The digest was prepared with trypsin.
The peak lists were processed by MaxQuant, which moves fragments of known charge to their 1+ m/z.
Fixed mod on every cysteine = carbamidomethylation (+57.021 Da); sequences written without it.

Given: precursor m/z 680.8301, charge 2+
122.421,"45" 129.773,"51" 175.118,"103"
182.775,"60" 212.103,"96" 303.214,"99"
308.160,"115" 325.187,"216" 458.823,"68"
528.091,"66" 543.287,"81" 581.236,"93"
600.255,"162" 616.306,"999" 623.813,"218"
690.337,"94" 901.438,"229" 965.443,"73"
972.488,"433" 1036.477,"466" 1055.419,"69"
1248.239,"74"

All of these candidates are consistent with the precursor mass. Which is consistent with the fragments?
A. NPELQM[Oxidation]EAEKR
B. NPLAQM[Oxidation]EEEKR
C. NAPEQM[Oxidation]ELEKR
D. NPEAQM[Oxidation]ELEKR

NPLAQM[Oxidation]EEEKR (B).

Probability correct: 99%
Labelled peaks:
m/z 175.118: y1
m/z 303.214: y2
m/z 690.337: y5
m/z 965.443: y7
m/z 1036.477: y8
m/z 623.813: y10^2
m/z 212.103: b2
m/z 325.187: b3
m/z 543.287: y4-H2O
m/z 901.438: y7-CH4SO
m/z 308.160: b3-NH3